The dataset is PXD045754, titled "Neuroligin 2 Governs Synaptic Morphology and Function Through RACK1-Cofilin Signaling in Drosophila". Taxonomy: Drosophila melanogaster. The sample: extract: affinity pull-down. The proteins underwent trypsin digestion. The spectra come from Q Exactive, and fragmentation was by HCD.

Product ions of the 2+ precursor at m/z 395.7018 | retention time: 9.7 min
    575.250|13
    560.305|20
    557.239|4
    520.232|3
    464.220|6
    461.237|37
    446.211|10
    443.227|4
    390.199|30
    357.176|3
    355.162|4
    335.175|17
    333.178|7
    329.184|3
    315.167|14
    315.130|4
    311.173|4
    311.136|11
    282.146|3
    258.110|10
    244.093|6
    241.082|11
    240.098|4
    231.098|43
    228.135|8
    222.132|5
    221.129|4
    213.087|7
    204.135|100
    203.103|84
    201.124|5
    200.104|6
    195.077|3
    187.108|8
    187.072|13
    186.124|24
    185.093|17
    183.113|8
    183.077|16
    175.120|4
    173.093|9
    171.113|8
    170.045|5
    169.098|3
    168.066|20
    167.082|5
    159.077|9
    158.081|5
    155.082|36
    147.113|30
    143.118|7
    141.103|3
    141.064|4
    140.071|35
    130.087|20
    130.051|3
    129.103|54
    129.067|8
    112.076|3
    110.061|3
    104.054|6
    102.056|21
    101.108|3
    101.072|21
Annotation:
147.113: y1
204.135: y2
333.178: y3
390.199: y4
461.237: y5
560.305: y6
231.098: b2
129.103: y1-H2O
130.087: y1-NH3
186.124: y2-H2O
187.108: y2-NH3
315.167: y3-H2O
443.227: y5-H2O
213.087: b2-H2O
203.103: a2
101.072: int(AG-CO)
129.067: int(AG)
143.118: int(VA-CO)
159.077: int(GE-CO)
171.113: int(VA)
187.072: int(GE)
228.135: int(VAG)
240.098: int(AGE-H2O)
244.093: int(GEG)
258.110: int(AGE)
315.130: int(AGEG)
357.176: int(EVAG)
101.108: imm. K
102.056: imm. E
ID: TEVAGEGK, probability 0.99
Calculated mass: 789.3868 Da; Precursor mass error: +2.8 ppm; Intensity explained: 67%; Bond coverage: 6 of 7; Protein: Probable enoyl-CoA hydratase, mitochondrial (Echs1, Q7JR58); Protein positions: 43-50; Protein's organism: Drosophila melanogaster; Precursor neutral mass: 789.389 Da